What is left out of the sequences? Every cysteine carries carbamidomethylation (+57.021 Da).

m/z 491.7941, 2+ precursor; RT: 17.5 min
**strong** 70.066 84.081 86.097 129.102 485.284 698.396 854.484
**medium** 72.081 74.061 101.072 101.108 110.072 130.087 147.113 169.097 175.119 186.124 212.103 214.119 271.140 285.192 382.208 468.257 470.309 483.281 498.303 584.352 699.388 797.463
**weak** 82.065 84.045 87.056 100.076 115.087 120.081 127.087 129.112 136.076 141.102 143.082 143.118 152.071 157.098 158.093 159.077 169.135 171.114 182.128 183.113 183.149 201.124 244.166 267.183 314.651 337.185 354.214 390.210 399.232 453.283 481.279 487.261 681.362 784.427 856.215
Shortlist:
1. KGVNVPNVR (prob. 99%)
Chemical formula: C42H75N15O12
Monoisotopic mass: 981.5720 Da
Explained intensity: 74%
Bond coverage: 6 of 8
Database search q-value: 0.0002
Measured neutral mass: 981.574 Da
Ions assigned: y1 at 175.12; y4 at 485.28; y5 at 584.35; y6 at 698.40; y7 at 797.46; y8 at 854.48; b2 at 186.12; b3 at 285.19; b4 at 399.23; b5 at 498.30; y1-17 at 158.09; y4-17 at 468.26; y6-17 at 681.36; b2-17 at 169.10; b3-18 at 267.18; b4-17 at 382.21; b5-17 at 481.28; a1 at 101.11; a5 at 470.31; prec-17^2 at 483.28; internal GV-28 at 129.10; internal GV at 157.10; internal PN at 212.10; internal VN at 214.12; internal GVN at 271.14; immonium P at 70.07; immonium V at 72.08; immonium K-17 at 84.08; immonium N at 87.06; immonium R at 129.11

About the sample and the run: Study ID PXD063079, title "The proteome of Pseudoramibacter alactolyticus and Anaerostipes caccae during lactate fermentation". Species listed for the study: Anaerostipes caccae and Pseudoramibacter alactolyticus. Experimental condition: material: cells; time: mid-exponential phase. The peptides result from digestion with trypsin. Mass spectrometer: Q Exactive. Fragmentation method: HCD.